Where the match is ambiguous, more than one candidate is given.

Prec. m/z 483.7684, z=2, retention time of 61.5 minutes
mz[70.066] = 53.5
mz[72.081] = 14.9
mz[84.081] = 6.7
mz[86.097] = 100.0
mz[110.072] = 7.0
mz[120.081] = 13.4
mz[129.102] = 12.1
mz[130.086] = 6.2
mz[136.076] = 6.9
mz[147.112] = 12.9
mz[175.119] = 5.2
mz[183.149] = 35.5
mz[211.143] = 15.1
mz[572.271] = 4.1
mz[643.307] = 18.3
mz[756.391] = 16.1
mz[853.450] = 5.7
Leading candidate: LPLAYFDK
Match confidence: 0.99
PTMs: none; Molecular formula: C48H71N9O12; Calculated monoisotopic mass: 965.5222 Da; Cleavages seen: 5 of 7; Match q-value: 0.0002; Neutral mass: 965.522 Da
Fragment assignments: P immonium (70.066) | K-NH3 immonium (84.081) | L/I immonium (86.097) | F immonium (120.081) | y1-H2O (129.102) | y1-NH3 (130.086) | Y immonium (136.076) | y1 (147.112) | a2 (183.149) | b2 (211.143) | y4 (572.271) | y5 (643.307) | y6 (756.391) | y7 (853.450)

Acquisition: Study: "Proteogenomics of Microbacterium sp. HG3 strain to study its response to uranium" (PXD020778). The sample was taken from Microbacterium sp. Recorded for this sample: strain: HG3. The peptides result from digestion with trypsin. Mass spectrometer used: Q Exactive HF.